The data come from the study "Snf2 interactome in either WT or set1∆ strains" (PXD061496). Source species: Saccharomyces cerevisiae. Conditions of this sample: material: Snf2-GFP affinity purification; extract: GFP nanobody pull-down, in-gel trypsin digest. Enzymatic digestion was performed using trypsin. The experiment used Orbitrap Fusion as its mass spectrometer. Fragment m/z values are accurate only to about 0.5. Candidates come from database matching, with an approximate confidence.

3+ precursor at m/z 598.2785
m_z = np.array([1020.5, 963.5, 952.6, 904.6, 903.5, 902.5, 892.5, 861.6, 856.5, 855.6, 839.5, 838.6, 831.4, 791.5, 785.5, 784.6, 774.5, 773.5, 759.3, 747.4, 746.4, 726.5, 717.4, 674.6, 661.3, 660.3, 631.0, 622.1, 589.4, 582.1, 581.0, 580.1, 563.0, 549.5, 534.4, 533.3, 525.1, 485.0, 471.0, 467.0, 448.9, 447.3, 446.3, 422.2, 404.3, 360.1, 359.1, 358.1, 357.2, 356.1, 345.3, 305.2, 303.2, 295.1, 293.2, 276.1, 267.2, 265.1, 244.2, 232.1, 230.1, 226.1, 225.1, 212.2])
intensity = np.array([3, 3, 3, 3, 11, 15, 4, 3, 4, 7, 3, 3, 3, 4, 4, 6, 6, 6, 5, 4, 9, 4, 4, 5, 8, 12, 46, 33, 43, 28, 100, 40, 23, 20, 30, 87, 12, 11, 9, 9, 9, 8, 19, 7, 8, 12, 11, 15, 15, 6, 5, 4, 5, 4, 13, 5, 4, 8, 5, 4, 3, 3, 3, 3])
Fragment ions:
b2+	225.1
y2+	276.1
a3+	360.1
y4+	446.3
b8++	467.0
y5+	533.3
y5+ iso1	534.4
y11++	589.4
b11-H2O++	622.1
b11++	631.0
b12++	674.6
b6+	717.4
y7+	746.4
y7+ iso1	747.4
b14++	759.3
b7+	831.4
y8+	861.6
Peptide: SHYNNTNTDNVSGLTR
Probability correct: 99%
Modified residues: none
Chemical formula: C72H113N25O29
Precursor mass error: +0.0 ppm
Bonds covered: 9 of 15
Source protein: Transcription regulatory protein SNF2 (SNF2, P22082)
Neutral mass: 1791.814 Da
Peptide ends: one end was not made by the enzyme
Order not fixed by the main ion series: S1-H2, Y3-N5, N10-V11, G13-L14, T15-R16